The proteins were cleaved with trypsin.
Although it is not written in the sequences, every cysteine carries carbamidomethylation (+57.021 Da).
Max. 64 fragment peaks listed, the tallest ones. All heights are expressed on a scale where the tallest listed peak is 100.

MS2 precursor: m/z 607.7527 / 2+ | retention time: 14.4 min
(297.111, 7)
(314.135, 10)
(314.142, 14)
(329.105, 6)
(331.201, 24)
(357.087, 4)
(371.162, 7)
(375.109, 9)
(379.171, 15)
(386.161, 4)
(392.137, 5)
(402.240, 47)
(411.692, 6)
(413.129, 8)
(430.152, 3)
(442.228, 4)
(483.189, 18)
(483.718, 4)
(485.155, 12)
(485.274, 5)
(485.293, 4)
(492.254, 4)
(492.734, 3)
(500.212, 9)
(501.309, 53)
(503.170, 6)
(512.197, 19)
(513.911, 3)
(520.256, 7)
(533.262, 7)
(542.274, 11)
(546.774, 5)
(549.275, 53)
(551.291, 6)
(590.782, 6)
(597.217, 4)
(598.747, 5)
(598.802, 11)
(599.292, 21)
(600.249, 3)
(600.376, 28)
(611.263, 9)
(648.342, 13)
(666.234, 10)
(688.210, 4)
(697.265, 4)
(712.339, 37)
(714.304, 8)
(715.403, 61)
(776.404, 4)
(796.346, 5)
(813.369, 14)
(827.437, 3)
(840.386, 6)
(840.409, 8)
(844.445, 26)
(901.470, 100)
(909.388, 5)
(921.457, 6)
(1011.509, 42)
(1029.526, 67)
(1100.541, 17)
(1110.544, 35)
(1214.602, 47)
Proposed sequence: DDGSQYGLGM[Oxidation]R
Probability correct: 0.99
Alternative assignments: -
Mods: oxidation on M10
Theoretical neutral mass: 1213.5034 Da
Precursor error: -10.3 ppm
Share of listed intensity explained: 18%
Bonds covered: 6 of 10
Measured neutral mass: 1213.491 Da
Order taken from the database: G3-S4, G9-R11
Fragment ions: {"y_5": 549.275, "y_6": 712.339, "y_3": 379.171, "y_6-CH4SO": 648.342, "b_5-H2O": 485.155, "b_6": 666.234, "b_4": 375.109, "y_7": 840.409, "b_5": 503.170, "precursor-H2O 2+": 598.747, "y_7-CH4SO": 776.404, "y_4": 492.254, "y_9-H2O 2+": 483.718, "y_9 2+": 492.734}